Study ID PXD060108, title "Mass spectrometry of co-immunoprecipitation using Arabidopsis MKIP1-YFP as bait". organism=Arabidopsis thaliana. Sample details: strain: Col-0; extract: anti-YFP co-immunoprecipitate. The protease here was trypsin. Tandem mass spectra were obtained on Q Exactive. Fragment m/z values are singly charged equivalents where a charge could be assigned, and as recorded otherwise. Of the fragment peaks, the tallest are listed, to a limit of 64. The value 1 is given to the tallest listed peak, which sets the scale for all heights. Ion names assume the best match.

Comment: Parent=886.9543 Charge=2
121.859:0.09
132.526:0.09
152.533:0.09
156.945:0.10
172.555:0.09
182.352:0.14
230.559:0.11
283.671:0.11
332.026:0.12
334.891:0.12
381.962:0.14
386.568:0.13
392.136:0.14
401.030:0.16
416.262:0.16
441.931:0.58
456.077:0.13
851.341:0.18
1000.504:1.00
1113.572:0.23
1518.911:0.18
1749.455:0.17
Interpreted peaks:
y3: 416.262
y9: 1000.504
y10: 1113.572
Rank 1: LGEATSTLDADSPVIQR (prob. 60%)